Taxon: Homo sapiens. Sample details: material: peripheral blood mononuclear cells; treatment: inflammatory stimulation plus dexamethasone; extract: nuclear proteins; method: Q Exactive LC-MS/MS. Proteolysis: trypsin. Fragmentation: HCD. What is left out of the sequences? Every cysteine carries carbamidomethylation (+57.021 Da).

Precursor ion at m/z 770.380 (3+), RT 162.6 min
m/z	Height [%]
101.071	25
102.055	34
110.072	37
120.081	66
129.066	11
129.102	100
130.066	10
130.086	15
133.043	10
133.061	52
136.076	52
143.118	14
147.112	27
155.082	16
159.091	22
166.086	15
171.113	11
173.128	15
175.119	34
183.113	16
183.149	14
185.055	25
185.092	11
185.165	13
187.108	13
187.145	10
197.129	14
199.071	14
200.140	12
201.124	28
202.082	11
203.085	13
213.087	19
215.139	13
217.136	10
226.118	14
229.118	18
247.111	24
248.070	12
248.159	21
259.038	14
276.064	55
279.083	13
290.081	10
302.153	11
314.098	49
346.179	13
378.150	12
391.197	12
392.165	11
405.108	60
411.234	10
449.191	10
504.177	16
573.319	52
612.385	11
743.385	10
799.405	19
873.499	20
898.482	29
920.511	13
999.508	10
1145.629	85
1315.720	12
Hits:
  DCEVVM[+15.9949]MIGLPGAGKTTWVTK: 45%
  DCEVVMM[+15.9949]IGLPGAGKTTWVTK: 40%
Localization is not certain.
From protein: Heterogeneous nuclear ribonucleoprotein U (HNRNPU, Q00839); Position in protein: 496-516; Observed mass: 2308.118 Da
Fragment annotation (best match): 129.102 is y1-H2O | 1145.629 is y11 | 405.108 is b3 | 276.064 is b2 | 573.319 is y11²⁺ | 102.055 is immonium E | 147.112 is y1 | 159.091 is immonium W | 248.159 is y2 | 504.177 is b4 | 130.086 is y1-NH3 | 226.118 is int PGA | 346.179 is int VVM[+15.9949] | 920.511 is y8 | 378.150 is int VM[+15.9949]M | 1315.720 is y13 | 248.070 is a2 | 302.153 is int MIG | 392.165 is int M[+15.9949]MI | 133.043 is immonium C(cam) | 411.234 is int PGAGK | 449.191 is int M[+15.9949]MIG